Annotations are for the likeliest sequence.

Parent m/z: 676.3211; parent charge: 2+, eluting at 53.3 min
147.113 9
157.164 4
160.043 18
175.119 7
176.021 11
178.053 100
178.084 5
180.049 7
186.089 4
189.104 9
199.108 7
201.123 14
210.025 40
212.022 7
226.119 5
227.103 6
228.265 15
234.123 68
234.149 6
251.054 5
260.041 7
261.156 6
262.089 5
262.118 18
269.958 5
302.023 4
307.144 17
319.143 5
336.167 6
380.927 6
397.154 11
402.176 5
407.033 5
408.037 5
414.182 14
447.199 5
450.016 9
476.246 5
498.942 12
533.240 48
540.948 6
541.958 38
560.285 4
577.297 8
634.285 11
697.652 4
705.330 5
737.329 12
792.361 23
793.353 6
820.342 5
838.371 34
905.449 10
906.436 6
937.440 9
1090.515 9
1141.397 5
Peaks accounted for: [(147.11, "y_1 +K"), (307.14, "y_2 +C(cam)"), (533.24, "y_4 +PE"), (634.29, "y_5 +T"), (705.33, "y_6 +A"), (792.36, "y_7 +S"), (905.45, "y_8 +L"), (1090.52, "y_10 +GQ"), (262.12, "b_2 +(cam)-GF"), (319.14, "b_3 +G"), (447.20, "b_4 +Q"), (560.29, "b_5 +L"), (234.12, "a_2")]
Candidates, best first:
- (cam)-GFGQLSATPEC(cam)K (confidence 70%)
- anything else (confidence 30%)
Observed mass: 1350.628 Da

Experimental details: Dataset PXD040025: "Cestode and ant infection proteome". Species: Temnothorax nylanderi. Proteolysis was carried out with trypsin. Measured on Q Exactive HF (HCD).